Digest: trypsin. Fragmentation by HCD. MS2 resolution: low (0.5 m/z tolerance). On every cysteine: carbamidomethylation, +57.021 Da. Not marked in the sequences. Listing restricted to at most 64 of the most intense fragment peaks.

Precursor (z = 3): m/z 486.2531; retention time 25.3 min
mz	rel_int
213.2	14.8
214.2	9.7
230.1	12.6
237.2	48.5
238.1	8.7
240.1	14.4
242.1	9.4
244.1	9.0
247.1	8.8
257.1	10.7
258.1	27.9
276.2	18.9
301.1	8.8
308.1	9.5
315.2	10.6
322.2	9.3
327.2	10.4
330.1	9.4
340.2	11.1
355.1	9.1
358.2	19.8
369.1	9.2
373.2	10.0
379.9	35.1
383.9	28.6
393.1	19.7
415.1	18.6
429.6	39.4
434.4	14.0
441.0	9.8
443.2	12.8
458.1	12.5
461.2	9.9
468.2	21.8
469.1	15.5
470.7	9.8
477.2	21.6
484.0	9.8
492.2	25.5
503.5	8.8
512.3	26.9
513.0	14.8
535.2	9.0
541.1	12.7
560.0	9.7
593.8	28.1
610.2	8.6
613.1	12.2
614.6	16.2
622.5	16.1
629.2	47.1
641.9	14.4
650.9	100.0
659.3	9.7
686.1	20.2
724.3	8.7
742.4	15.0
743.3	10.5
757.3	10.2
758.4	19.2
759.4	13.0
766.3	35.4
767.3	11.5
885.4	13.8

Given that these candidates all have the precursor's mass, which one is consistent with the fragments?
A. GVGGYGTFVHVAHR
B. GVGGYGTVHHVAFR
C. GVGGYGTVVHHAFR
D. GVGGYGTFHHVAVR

It's B: GVGGYGTVHHVAFR. The number of matched b and y ions is 9 for A, 17 for B, 12 for C and 8 for D.

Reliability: near certain
Interpreted peaks: y2 +FR (322.2), y3 +A (393.1), y4 +V (492.2), y5 +H (629.2), y6 +H (766.3), y8 2+ +TV (484.0), y9 2+ +G (512.3), y10 2+ +Y (593.8), y11 2+ +G (622.5), y12 2+ +G (650.9), b13 2+ or y12-H2O 2+ (641.9), y6 isotope (767.3)